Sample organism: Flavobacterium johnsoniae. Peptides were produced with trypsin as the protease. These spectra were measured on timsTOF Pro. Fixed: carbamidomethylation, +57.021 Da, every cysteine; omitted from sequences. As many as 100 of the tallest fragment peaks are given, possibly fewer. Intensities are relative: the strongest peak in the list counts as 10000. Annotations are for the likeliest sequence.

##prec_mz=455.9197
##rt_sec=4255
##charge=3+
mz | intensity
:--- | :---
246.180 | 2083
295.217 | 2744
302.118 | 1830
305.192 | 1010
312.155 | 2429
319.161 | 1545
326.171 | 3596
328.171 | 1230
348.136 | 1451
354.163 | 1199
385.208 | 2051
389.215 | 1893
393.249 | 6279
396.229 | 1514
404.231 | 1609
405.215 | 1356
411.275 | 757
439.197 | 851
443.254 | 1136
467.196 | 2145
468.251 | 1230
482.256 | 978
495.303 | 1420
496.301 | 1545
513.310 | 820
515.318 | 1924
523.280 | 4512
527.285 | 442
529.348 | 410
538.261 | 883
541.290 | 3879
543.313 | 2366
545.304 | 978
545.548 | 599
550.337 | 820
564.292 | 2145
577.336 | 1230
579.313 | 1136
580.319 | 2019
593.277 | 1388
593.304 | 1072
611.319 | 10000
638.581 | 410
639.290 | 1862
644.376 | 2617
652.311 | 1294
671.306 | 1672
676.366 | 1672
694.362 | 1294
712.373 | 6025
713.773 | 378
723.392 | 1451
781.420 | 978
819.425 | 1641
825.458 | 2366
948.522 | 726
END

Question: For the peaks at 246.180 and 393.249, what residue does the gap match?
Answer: A difference of 147.069 is observed; it matches phenylalanine (F), residue mass 147.068.

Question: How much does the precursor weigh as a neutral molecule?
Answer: Evaluating 3 × (m/z − 1.00728) gives 1364.737 Da.

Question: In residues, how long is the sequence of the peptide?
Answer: Number of residues: 12.

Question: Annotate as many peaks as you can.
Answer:
246.180: y2 +VK
393.249: y3 +F
611.319: y5 +SM
712.373: y6 +T
825.458: y7 +L
527.285: y9 2+ +LD
541.290: b5
593.304: y5-H2O
694.362: y6-H2O
404.231: y7-H2O 2+
523.280: b5-H2O
326.171: internal PLD
467.196: internal TSMF

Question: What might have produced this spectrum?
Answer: SKPLDLTSMFVK
Match confidence: almost certain, 99%

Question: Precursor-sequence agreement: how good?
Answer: Calculation gives m/z 455.9197, hence an error of -0.1 ppm.